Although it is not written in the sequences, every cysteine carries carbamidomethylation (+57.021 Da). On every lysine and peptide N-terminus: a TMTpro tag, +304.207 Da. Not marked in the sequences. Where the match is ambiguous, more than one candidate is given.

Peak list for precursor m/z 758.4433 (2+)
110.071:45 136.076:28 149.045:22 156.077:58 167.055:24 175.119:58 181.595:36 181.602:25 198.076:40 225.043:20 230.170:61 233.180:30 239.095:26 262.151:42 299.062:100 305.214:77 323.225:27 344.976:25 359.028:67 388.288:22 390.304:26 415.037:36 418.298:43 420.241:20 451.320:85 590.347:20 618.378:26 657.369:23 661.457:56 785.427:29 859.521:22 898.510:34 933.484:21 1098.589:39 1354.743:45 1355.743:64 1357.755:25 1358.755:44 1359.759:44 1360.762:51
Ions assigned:
* 175.119 = y1
* 262.151 = y2
* 305.214 = intact tag
* 390.304 = a1
* 418.298 = b1
* 618.378 = b3
* 657.369 = y6
* 785.427 = y8
* 859.521 = b6
* 898.510 = y9
* 1098.589 = y11
Top hit: LAEIGAPIQGSR (secure, 99%)
Modified residues: only the fixed ones
Molecular formula: C60[13C]7H115N17[15N]2O20
Calculated monoisotopic mass: 1514.8741 Da
Share of listed intensity explained: 26%
Bonds covered: 6 of 11
Source protein: Splicing factor 3B subunit 2 (Sf3b2, Q3UJB0)
Location: 36-47

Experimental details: Biological source: Mus musculus. Conditions of this sample: material: liver; mixed channels: liver from 8 mouse strains (129S1/SvImJ, A/J, C57BL/6J, CAST/EiJ, NOD/ShiLtJ, NZO/HlLtJ, PWK/PhJ, WSB/EiJ). Proteolysis was carried out with trypsin. Setup: Orbitrap Eclipse, HCD.